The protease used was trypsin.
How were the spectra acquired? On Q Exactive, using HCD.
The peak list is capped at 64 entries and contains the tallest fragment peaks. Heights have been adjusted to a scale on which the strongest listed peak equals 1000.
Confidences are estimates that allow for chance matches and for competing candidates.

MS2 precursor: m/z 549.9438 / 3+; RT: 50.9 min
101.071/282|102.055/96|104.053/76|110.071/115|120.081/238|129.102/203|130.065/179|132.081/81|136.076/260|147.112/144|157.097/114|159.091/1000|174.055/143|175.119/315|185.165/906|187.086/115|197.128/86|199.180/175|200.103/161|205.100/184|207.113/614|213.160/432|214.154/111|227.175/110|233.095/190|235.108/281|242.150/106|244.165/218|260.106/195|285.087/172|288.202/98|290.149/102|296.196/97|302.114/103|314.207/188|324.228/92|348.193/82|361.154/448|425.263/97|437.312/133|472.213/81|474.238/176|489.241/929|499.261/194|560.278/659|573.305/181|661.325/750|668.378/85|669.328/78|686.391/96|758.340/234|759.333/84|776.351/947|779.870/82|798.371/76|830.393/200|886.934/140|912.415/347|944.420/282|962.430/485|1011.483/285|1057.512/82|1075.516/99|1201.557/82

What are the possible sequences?
LVTMQIWDTAGQER 99%

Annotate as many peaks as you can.
159.091: imm W, 776.351: y7+, 489.241: y4+, 185.165: a2+, 661.325: y6+, 560.278: y5+, 962.430: y8+, 361.154: int TMQ, 213.160: b2+, 175.119: y1+, 944.420: y8-H2O+, 101.071: imm Q, 758.340: y7-H2O+, 260.106: int MQ, 233.095: int TM, 314.207: b3+, 205.100: int TM-CO, 573.305: b5+, 474.238: int TMQI, 214.154: int QI-CO, 242.150: int QI, 302.114: int WD, 1075.516: y9+, 296.196: b3-H2O+, 102.055: imm E, 686.391: b6+, 668.378: b6-H2O+, 759.333: y7-NH3+, 1057.512: y9-H2O+, 472.213: y4-NH3+, 104.053: imm M

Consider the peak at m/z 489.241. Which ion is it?
m/z 489.241 is due to y4+, that is, the last 4 residues (GQER), charge 1+.

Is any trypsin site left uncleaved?
None were missed.